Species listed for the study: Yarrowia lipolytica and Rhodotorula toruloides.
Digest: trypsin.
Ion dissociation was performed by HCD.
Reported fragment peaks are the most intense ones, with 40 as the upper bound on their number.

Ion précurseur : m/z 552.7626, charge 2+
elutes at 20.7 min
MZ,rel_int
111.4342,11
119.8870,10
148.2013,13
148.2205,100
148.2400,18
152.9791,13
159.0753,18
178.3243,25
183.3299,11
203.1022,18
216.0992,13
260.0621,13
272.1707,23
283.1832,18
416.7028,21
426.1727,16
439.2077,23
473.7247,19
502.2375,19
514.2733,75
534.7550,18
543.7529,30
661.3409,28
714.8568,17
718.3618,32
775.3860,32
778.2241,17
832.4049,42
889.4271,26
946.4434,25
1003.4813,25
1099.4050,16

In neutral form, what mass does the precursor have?
1103.511 Da; that is (m/z − 1.00728) times 2.

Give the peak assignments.
y2 +PR at 272.1707; y6 at 514.2733; y7 +F at 661.3409; y8 +G at 718.3618; y9 +G at 775.3860; y10 +G at 832.4049; y10(2+) at 416.7028; y11 +G at 889.4271; y12 +G at 946.4434; y12(2+) at 473.7247; y13 +G at 1003.4813; y13(2+) at 502.2375; b2 +TG at 159.0753; b3 +G at 216.0992; b7-H2O at 426.1727; p-H2O(2+) at 543.7529

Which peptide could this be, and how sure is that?
TGGGGGGFGGGAPR
Certainty: 0.99
Runners-up: none

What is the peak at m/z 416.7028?
The peak at m/z 416.7028 is the ion y10(2+), which here means the last 10 residues (GGGFGGGAPR), charge 2+.